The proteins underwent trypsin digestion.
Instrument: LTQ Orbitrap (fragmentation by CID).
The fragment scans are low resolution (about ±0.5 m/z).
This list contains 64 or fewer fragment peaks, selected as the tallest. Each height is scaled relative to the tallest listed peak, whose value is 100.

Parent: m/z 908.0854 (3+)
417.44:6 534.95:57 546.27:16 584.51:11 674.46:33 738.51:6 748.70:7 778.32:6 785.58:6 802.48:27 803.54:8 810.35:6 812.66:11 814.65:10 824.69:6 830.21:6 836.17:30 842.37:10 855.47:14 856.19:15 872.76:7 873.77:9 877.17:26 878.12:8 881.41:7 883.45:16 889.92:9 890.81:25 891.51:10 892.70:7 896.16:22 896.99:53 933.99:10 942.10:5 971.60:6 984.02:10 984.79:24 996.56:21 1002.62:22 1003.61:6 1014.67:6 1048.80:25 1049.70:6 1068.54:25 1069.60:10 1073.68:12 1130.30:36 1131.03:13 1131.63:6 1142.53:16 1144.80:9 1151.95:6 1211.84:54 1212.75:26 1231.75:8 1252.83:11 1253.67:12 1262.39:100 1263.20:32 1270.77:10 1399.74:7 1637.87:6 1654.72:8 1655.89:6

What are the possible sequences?
AQTYYETLEQNDVVPEENWHTR
Confidence in the match: near certain, 99%
Alternative assignments: none

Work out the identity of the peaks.
y6 842.37, y7 971.60, y8 1068.54, y8++ 534.95, y9++ 584.51, y12++ 748.70, y13++ 812.66, y14++ 877.17, y16++ 984.02, y17++ 1048.80, y18++ 1130.30, y19++ 1211.84, y20++ 1262.39, b13++ 778.32, b14 1654.72, b17-H2O++ 996.56, y8 isotope 1069.60, b14 isotope 1655.89

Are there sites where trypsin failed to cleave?
Missed sites: 0.

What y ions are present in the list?
y6, y7, y8, y9, y12, y13, y14, y16, y17, y18, y19 and y20.

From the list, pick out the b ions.
b13 and b14.

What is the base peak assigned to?
At m/z 1262.39: y20++, corresponding to the last 20 residues (TYYETLEQNDVVPEENWHTR), charge 2+.